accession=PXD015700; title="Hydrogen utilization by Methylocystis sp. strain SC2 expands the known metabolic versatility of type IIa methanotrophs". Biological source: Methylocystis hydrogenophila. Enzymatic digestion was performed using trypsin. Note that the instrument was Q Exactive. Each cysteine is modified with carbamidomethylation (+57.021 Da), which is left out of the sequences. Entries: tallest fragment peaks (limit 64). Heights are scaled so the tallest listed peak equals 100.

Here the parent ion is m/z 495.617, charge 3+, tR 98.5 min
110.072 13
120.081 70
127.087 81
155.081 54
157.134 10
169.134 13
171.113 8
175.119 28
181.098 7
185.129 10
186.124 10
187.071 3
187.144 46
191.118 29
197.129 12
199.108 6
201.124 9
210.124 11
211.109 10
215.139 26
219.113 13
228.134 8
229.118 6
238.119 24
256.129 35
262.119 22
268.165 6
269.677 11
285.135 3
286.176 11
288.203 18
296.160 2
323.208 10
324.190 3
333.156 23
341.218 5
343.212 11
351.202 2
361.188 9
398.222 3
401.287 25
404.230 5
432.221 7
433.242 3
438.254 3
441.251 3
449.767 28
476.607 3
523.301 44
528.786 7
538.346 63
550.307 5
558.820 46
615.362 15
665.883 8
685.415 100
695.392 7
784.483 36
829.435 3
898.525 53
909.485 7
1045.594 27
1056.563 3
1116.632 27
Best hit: GPTLAFNVFHIIR
P(correct): 0.99
Competing matches: none
Modifications: none | Molecular formula: C71H109N19O16 | Theoretical neutral mass: 1483.8300 Da | Matched intensity: 90% | Bonds covered: 12 of 12 | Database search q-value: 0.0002 | Observed mass: 1483.829 Da
Interpreted peaks:
| m/z | ion |
|---|---|
| 175.119 | y1 |
| 288.203 | y2 |
| 401.287 | y3 |
| 538.346 | y4 |
| 269.677 | y4^2+ |
| 685.415 | y5 |
| 343.212 | y5^2+ |
| 784.483 | y6 |
| 898.525 | y7 |
| 449.767 | y7^2+ |
| 1045.594 | y8 |
| 523.301 | y8^2+ |
| 1116.632 | y9 |
| 558.820 | y9^2+ |
| 615.362 | y10^2+ |
| 665.883 | y11^2+ |
| 476.607 | y12^3+ |
| 155.081 | b2 |
| 256.129 | b3 |
| 441.251 | y7-NH3^2+ |
| 550.307 | y9-NH3^2+ |
| 238.119 | b3-H2O |
| 351.202 | b4-H2O |
| 127.087 | a2 |
| 228.134 | a3 |
| 157.134 | internal LA-CO |
| 171.113 | internal PT-CO |
| 181.098 | internal PT-H2O |
| 185.129 | internal LA |
| 187.144 | internal TL-CO |
| 191.118 | internal AF-CO |
| 197.129 | internal TL-H2O |
| 199.108 | internal PT |
| 215.139 | internal TL |
| 219.113 | internal AF |
| 262.119 | internal FN |
| 268.165 | internal TLA-H2O |
| 285.135 | internal FH |
| 286.176 | internal TLA |
| 333.156 | internal AFN |
| 361.188 | internal FNV |
| 398.222 | internal FHI |
| 432.221 | internal AFNV |
| 433.242 | internal TLAF |
| 110.072 | immonium H |
| 120.081 | immonium F |